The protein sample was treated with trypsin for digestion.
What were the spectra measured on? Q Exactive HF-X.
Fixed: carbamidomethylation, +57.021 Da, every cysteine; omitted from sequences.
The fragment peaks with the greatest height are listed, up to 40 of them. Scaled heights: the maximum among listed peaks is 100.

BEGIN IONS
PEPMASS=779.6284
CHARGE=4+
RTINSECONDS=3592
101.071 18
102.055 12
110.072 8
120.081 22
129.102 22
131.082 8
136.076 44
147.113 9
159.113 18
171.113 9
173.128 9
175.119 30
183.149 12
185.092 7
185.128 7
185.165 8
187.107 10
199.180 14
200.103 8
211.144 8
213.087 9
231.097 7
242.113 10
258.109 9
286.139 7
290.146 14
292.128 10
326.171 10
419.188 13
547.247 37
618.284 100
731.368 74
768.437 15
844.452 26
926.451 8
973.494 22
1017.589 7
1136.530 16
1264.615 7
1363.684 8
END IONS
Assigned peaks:
ion	m/z
y1	175.119
y2	290.146
y3	419.188
y4	547.247
y5	618.284
y6	731.368
y7	844.452
y8	973.494
y10	1264.615
y11	1363.684
b16^2	926.451
b19^2	1136.530
b3-H2O	242.113
a2	131.082
int(SV-CO)	159.113
int(LA)	185.128
int(SV)	187.107
int(AQ)	200.103
int(TE-H2O)	213.087
int(TE)	231.097
int(QE)	258.109
int(YQ)	292.128
Q immonium	101.071
E immonium	102.055
Y immonium	136.076
Rank 1: GTTETYQQWKDKAQSVYQELLAQEDR (90%)
PTMs: none; Formula: C135H207N37O48; Precursor mass error: -1.6 ppm; Precursor neutral mass: 3114.484 Da